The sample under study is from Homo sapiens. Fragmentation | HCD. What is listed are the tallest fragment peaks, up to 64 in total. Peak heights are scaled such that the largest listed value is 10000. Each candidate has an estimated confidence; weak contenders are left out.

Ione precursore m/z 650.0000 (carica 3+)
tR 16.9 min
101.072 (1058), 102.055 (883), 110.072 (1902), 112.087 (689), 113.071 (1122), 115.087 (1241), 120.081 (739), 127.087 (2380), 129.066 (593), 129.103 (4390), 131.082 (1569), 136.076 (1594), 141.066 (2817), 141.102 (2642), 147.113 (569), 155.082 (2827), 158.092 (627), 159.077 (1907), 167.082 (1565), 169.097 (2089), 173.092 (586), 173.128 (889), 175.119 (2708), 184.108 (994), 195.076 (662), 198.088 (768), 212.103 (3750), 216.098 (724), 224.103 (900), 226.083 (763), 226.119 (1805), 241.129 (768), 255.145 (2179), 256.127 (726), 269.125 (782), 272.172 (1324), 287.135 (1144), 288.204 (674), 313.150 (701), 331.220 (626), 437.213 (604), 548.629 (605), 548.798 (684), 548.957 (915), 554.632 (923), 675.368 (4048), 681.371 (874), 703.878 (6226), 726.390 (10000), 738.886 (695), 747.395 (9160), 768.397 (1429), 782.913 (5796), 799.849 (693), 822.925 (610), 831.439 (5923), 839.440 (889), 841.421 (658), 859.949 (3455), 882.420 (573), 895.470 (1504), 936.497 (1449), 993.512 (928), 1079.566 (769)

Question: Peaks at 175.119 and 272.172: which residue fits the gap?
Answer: The interval measures 97.053 and matches proline (P), residue mass 97.053.

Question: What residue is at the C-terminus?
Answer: R = arginine.

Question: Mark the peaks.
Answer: y1 +R (175.12), y2 +P (272.17), y7 (726.39), y8 +D (841.42), y10(2+) +VR (548.80), y13(2+) +PGV (675.37), y14(2+) +G (703.88), y15(2+) +S (747.40), y16(2+) +A (782.91), y17(2+) +P (831.44), y18(2+) +G (859.95), y19(2+) +A (895.47), b2 +GT (159.08), b4 +AG (287.14), y1-NH3 (158.09), y2-NH3 (255.15), y10-NH3 (1079.57), y15-NH3(2+) (738.89), y17-NH3(2+) (822.93), b2-H2O (141.07), b3-H2O (212.10), b4-H2O (269.13), b6-H2O (437.21), a2 (131.08), GP-CO internal (127.09), AG internal (129.07), PA-CO internal (141.10), GP internal (155.08), PA internal (169.10), TA internal (173.09), SQ-H2O internal (198.09), SQ internal (216.10), QP internal (226.12), PAS internal (256.13), SQP internal (313.15), imm Q (101.07), imm R-NH3 (112.09)

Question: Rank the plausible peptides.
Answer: GTAGPASGPGVVRDPAASQPR [0.90]